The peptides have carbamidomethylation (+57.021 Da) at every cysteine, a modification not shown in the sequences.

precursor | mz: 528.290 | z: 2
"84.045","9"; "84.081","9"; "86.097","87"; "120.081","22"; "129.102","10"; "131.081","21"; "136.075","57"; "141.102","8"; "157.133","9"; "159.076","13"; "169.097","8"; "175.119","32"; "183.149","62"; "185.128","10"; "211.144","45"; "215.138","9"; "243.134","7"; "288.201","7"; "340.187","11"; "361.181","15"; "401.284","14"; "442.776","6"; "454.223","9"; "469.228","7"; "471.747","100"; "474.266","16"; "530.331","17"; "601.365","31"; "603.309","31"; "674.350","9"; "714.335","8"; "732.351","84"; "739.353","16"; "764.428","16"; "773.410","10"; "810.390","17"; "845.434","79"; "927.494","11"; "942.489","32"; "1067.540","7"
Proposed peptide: LPLEELGER (firm, 99%)
Intensity explained: 65%
Interpreted peaks:
84.045 imm. E-18
86.097 imm. L/I
175.119 y1
183.149 a2
211.144 b2
215.138 internal LE-28
243.134 internal LE
340.187 internal PLE
361.181 y3
469.228 internal PLEE
471.747 y8^2
474.266 y4
603.309 y5
714.335 y6-18
732.351 y6
845.434 y7
942.489 y8

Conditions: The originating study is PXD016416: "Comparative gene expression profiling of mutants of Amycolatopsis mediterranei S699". The sample was taken from Amycolatopsis mediterranei S699. The sample: material: cells. The protease here was trypsin. Recorded on Q Exactive.